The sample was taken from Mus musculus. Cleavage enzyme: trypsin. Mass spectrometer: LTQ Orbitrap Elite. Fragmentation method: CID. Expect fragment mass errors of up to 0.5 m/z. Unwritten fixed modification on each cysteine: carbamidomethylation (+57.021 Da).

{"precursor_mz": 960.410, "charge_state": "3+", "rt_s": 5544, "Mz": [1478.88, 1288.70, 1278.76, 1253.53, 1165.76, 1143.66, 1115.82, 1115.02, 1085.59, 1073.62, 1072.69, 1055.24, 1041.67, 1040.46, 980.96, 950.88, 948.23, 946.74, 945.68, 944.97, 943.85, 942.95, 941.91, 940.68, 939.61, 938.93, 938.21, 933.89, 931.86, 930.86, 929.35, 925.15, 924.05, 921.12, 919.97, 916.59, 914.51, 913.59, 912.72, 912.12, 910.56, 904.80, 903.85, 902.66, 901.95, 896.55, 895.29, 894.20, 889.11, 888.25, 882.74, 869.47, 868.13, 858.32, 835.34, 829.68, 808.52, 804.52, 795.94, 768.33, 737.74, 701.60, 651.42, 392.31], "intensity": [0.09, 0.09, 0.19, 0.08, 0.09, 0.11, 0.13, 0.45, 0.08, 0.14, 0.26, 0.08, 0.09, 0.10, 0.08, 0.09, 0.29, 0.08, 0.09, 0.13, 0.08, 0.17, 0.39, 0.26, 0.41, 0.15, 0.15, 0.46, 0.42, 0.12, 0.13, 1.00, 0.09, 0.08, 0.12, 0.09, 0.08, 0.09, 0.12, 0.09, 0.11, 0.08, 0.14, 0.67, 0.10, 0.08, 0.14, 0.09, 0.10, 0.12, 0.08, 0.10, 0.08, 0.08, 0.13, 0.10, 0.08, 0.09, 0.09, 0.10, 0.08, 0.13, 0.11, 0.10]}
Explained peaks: 392.31 is y4, 651.42 is y6, 912.72 is y8, 1072.69 is y9, 1143.66 is y10, 1278.76 is b13, 1478.88 is b15, 869.47 is b10-H2O, 895.29 is b19-H2O++, 913.59 is y8 iso1, 1073.62 is y9 iso1
Putative peptide: GTGGDSGPEEDYLSLGAEACNFMQSSAK selected as M+1
Reliability: 65%
Other possibilities: GTGGDSGPEEDYLSLGAEACN(deam)FMQSSAK (prob. 20%)
Deamidation and a 13C precursor both add about 1 Da.